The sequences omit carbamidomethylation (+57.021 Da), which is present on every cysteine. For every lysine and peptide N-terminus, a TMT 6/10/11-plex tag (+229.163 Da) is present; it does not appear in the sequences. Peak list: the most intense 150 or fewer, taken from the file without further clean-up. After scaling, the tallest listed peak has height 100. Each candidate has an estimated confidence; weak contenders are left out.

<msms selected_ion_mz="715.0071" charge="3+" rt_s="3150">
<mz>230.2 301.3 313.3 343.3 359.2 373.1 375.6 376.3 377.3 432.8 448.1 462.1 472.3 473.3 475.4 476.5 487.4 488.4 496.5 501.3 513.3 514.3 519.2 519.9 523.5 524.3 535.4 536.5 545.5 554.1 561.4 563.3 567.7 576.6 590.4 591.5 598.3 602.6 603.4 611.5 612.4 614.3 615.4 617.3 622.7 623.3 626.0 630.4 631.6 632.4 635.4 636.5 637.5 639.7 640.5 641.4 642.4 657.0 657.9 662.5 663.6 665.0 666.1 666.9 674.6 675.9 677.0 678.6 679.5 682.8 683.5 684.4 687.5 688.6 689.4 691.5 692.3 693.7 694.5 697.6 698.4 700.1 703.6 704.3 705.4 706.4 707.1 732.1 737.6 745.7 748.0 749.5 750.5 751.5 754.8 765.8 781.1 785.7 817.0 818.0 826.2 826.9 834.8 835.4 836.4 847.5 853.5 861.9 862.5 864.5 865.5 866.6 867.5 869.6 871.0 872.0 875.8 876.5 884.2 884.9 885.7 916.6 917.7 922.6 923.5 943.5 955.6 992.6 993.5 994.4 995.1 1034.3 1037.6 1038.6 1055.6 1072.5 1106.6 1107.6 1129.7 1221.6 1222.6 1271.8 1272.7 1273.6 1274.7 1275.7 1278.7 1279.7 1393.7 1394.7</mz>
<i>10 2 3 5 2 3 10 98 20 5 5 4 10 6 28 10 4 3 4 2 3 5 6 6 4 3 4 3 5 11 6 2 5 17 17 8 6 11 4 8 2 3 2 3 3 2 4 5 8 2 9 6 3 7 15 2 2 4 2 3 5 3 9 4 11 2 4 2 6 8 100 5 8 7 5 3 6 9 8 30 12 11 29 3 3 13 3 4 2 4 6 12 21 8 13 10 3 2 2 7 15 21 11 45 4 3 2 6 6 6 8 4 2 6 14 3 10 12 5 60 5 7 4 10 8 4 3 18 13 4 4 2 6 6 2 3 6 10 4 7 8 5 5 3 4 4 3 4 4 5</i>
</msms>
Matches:
  IEYNDQNDGS[+27.9949]CDVK (0.90)
Modified residues: formylation on S10
Calculated monoisotopic mass: 2141.9941 Da
Precursor error: +2.5 ppm
Explained intensity: 35%
Bonds covered: 13 of 13
Source protein: Filamin-B (FLNB, O75369)
Protein positions: 594-607
Neutral mass: 2141.999 Da
Peaks accounted for: 343.3 -> b1, 376.3 -> y1, 377.3 -> y1 iso1, 472.3 -> b2, 475.4 -> y2, 476.5 -> y2 iso1, 554.1 -> b7++, 576.6 -> y8++, 590.4 -> y3, 591.5 -> y3 iso1, 611.5 -> b8++, 635.4 -> b3, 640.5 -> y9++, 697.6 -> b10++, 749.5 -> b4, 750.5 -> y4, 751.5 -> y4 iso1, 754.8 -> y11++, 834.8 -> b12++, 864.5 -> b5, 865.5 -> y5, 866.6 -> y5 iso1, 922.6 -> y6, 992.6 -> b6, 993.5 -> b6 iso1, 1037.6 -> y7, 1106.6 -> b7, 1221.6 -> b8, 1278.7 -> b9, 1279.7 -> y9, 1393.7 -> b10, 1394.7 -> y10

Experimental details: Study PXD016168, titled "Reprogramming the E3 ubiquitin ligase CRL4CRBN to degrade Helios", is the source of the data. The sample analysed here came from Homo sapiens. Recorded for this sample: run type: fraction series; strain: Jurkat; material: cells; health: T-cell acute lymphoblastic leukemia cell line; time: 4 hours; tmt channels: vehicle (DMSO) x3, ALV1 1 µM, ALV2 1 µM; fraction: 16. Enzymatic digestion was performed using trypsin. The spectra come from Orbitrap Fusion Lumos, and fragmentation was by CID. Fragment m/z values are accurate only to about 0.5.